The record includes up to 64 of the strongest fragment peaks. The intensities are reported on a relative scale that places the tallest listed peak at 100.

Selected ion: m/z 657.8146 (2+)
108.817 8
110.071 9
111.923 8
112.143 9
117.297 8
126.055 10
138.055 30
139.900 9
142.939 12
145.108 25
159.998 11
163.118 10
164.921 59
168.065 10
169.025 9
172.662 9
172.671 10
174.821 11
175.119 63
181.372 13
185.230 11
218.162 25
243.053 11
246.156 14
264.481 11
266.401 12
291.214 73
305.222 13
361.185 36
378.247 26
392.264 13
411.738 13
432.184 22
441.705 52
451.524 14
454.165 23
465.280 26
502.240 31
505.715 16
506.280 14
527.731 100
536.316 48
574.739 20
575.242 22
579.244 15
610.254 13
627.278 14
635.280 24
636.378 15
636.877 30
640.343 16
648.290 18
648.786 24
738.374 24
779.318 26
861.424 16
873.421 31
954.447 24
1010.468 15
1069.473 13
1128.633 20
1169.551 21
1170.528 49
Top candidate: [iTRAQ4plex]-TDSESDASSK[iTRAQ4plex] - 99%
Calculated mass: 1313.6190 Da
Mass error: -3.3 ppm
Matched intensity: 26%
From protein: Cylicin-1 (Cylc1, A0A1B0GR13)
Protein's organism: Mus musculus
Interpreted peaks: 291.214 = y1; 536.316 = y4; 361.185 = b2; 378.247 = y2; 779.318 = b6; 465.280 = y3; 145.108 = intact tag; 218.162 = a1; 954.447 = y8; 738.374 = y6; 246.156 = b1; 1069.473 = y9

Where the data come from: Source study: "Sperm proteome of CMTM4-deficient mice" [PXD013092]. Origin (species): Mus musculus. Recorded for this sample: material: sperm; itraq mix: Cmtm4 knockout and wild type. The digesting enzyme was trypsin. The mass spectrometer was Q Exactive.